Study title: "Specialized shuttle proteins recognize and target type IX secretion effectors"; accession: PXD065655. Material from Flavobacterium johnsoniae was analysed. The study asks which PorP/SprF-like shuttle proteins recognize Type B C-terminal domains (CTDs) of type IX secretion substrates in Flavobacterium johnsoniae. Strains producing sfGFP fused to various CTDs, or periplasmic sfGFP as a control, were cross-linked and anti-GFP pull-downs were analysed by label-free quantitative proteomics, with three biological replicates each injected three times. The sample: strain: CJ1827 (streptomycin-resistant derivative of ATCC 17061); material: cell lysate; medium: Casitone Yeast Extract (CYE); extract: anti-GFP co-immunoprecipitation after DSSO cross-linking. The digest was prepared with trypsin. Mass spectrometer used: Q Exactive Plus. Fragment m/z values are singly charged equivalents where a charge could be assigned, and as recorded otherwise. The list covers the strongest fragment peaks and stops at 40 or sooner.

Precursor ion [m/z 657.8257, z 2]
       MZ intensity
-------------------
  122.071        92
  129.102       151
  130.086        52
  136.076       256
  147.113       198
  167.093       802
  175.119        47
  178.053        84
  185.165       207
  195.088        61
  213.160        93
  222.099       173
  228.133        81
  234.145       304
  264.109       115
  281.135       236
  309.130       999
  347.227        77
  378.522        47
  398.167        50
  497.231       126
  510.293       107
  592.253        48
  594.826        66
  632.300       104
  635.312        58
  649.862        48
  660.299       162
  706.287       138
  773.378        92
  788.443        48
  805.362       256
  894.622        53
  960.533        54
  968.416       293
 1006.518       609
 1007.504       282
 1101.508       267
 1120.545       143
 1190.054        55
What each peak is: y1 +K (147.113); y2 +S (234.145); y3 +I (347.227); y4 +Y (510.293); y9 (1006.518); y10 +N (1120.545); b1 +[Carbamidomethyl]-H (195.088); b2 +N (309.130); b5 +PGE (592.253); b6 +N (706.287); b7 +V (805.362); b8 +Y (968.416); y1-18 (129.102); y1-17 (130.086); a1 (167.093); a2 (281.135); int. NPGE (398.167); int. PGENV (497.231); int. PGENVY (660.299); imm. Y (136.076)
Suggested sequence: [Carbamidomethyl]-HNPGENVYISK
Confidence: toss-up
Other possibilities: H[Carbamidomethyl]NPGENVYISK (long shot)
Same sequence; the site is what is uncertain.
Organism: Flavobacterium johnsoniae